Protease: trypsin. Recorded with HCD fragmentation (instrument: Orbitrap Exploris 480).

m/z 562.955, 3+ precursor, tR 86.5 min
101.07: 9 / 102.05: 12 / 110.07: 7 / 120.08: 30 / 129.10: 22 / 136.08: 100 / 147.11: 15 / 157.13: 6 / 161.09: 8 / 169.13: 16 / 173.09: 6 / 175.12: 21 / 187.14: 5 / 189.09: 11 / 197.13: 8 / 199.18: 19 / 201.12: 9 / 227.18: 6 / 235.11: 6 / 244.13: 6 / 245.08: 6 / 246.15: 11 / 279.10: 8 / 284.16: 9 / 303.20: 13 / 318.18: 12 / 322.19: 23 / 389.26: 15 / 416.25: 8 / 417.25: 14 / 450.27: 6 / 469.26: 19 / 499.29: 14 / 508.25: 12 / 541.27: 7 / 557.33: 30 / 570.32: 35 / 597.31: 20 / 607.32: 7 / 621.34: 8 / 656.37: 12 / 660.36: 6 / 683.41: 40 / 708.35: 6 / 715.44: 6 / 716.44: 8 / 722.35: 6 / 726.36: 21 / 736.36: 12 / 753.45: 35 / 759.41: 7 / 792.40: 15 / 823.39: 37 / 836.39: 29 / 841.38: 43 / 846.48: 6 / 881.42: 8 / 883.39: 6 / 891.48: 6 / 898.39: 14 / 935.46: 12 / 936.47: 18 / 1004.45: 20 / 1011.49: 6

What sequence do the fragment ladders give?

The precursor m/z of 562.955 at charge 3+ translates to a neutral mass of 1685.843 Da.

For the y series, read from the C-terminus and start from water plus a proton (19.018):
y1 175.12: +156.10 = R
y2 322.19: +147.07 = F
y3 469.26: +147.07 = F
y4 597.31: +128.05 = Q
y5 726.36: +129.05 = E
y6 841.38: +115.02 = D
y7 1004.45: +163.07 = Y
Spacing between the final y ion and MH+: 682.40 = a gap (residues unknown)

The b series is read from the N-terminus and starts from a proton (1.007):
b ion 499.29: +498.28 = a gap (residues unknown)
b ion 570.32: +71.03 = A
b ion 683.41: +113.09 = L/I

Sequence with mass gaps: {498.28}ALYDEQFFR. Leu and Ile weigh the same, so both are written L.

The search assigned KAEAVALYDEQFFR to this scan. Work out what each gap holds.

The gap of 498.28 is KAEAV, calculated 498.280.
The whole peptide comes to 1685.841 Da, against 1685.843 measured.

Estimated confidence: 99%
Identified fragments: 175.12 is y1 +R; 322.19 is y2 +F; 469.26 is y3 +F; 597.31 is y4 +Q; 726.36 is y5 +E; 841.38 is y6 +D; 1004.45 is y7 +Y; 499.29 is b5; 570.32 is b6 +A; 683.41 is b7 +L; 708.35 is y5-H2O; 245.08 is int. DE; 279.10 is int. YD; 101.07 is immonium Q; 102.05 is immonium E; 120.08 is immonium F; 136.08 is immonium Y
Likely interfering peptide: DGVLHAENVPVPEIAK (3+, m/z 563.31): 147.11 is y1; 557.33 is y5; 722.35 is b7; 753.45 is y7; 836.39 is b8; 935.46 is b9